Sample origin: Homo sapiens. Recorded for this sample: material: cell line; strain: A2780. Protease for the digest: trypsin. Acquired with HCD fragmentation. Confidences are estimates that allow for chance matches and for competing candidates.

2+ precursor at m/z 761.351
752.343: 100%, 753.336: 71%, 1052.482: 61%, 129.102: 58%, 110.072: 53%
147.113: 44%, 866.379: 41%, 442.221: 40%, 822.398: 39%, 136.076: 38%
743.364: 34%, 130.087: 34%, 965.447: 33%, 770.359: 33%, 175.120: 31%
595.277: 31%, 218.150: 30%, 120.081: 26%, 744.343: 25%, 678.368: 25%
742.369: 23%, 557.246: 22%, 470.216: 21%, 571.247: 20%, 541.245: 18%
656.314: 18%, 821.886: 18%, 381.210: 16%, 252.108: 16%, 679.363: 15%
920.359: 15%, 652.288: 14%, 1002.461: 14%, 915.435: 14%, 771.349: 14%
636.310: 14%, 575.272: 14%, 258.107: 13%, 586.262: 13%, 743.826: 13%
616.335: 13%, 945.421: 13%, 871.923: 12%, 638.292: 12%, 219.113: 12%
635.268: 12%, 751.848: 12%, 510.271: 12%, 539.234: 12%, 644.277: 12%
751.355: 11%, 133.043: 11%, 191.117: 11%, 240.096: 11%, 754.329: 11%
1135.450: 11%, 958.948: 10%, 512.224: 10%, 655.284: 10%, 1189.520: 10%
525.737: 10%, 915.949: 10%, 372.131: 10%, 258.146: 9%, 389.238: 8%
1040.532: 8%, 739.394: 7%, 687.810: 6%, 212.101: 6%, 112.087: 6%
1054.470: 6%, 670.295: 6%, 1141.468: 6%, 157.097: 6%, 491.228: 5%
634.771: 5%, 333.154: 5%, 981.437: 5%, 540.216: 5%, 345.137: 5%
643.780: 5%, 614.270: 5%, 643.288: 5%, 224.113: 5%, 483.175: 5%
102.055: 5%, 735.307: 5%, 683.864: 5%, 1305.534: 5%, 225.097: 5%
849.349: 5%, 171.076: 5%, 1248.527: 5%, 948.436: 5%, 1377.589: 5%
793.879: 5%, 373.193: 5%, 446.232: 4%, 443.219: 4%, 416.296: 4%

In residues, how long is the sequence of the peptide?
Residues: 13.

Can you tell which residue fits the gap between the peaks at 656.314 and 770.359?
The step is 114.045; asparagine (N) has residue mass 114.043 and matches it.

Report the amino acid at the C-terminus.
It is lysine (K).

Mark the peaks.
y1 +K: 147.11
y2 +A: 218.15
y3 +Y: 381.21
y4 +C[+57.0215]: 541.25
y5 +N: 655.28
y6 +P: 752.34
y7 +N: 866.38
y8 +V: 965.45
y9 +S: 1052.48
y10 +H: 1189.52
y10++: 595.28
y11++ +N: 652.29
y12++ +A: 687.81
b2 +FA: 219.11
b3 +N: 333.15
b4 +H: 470.22
b5 +S: 557.25
b6 +V: 656.31
b7 +N: 770.36
b9 +PN: 981.44
b9++: 491.23
b10 +C[+57.0215]: 1141.47
b10++: 571.25
y1-H2O: 129.10
y1-NH3: 130.09
y6-NH3: 735.31
y7-NH3: 849.35
y8-NH3: 948.44
y10-H2O++: 586.26
y11-H2O++: 643.29
b5-H2O: 539.23
b5-NH3: 540.22
b7-NH3: 753.34
b11-H2O++: 643.78
a2: 191.12
a4: 442.22
int NP: 212.10
int NH-CO: 224.11
int HS: 225.10
int NH: 252.11
int PNC[+57.0215]: 372.13
imm. H: 110.07
imm. F: 120.08
imm. C(cam): 133.04
imm. Y: 136.08

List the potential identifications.
FANHSVNPNC[+57.0215]YAK
Estimated probability: 99%
Competing matches: -

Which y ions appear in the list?
y1, y2, y3, y4, y5, y6, y7, y8, y9, y10, y11 and y12.

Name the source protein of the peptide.
Histone-lysine N-methyltransferase EZH1 (EZH1, Q92800), residues 687 to 699 (shared; other genes: 1).

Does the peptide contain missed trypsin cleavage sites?
It has none.

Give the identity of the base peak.
The peak at m/z 752.343 is the ion y6, which here means the last 6 residues (PNCYAK), charge 1+.